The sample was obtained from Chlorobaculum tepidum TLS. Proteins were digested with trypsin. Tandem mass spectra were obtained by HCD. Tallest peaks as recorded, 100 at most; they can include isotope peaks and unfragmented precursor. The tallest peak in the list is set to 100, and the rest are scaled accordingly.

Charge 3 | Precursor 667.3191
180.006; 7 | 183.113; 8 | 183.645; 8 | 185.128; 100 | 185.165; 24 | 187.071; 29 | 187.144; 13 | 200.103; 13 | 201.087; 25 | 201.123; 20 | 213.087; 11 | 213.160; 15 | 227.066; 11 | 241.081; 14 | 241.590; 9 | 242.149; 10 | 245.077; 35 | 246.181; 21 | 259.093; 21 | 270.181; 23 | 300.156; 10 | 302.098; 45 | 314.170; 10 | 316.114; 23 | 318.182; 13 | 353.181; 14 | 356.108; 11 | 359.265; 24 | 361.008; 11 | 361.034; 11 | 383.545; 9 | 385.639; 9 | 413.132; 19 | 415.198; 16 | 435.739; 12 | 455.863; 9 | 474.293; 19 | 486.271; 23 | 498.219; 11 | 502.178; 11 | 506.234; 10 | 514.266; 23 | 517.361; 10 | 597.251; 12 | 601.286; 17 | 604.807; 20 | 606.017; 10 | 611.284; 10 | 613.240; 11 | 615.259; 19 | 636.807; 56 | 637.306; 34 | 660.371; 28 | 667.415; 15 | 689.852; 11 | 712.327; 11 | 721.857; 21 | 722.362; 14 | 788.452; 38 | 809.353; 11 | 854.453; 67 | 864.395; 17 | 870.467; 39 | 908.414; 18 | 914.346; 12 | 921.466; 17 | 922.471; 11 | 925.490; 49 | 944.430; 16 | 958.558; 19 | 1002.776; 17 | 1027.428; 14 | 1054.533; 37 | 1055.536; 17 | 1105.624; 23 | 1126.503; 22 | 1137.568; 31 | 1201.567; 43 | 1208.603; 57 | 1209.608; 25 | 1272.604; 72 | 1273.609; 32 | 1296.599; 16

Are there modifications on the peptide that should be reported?
Yes. Present: oxidation on M9.

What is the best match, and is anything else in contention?
1. IAEDEGIAM(+15.99)EAGHWDLVK [near certain]

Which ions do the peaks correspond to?
185.13 b2
242.15 internal GIA
246.18 y2
300.16 internal EGI
302.10 internal DEG
314.17 b3
316.11 internal AED
359.27 y3
415.20 internal WDL
474.29 y4
514.27 internal WDLV
597.25 b6-18
601.29 y10(2+)
604.81 y11-64(2+)
615.26 b6
636.81 y11(2+)
637.31 y11(2+) isotope
660.37 y5
721.86 y13(2+)
722.36 y13(2+) isotope
854.45 y7
908.41 y16(2+)
925.49 y8
1054.53 y9
1055.54 y9 isotope
1137.57 y10-64
1201.57 y10
1208.60 y11-64
1209.61 y11-64 isotope
1272.60 y11
1273.61 y11 isotope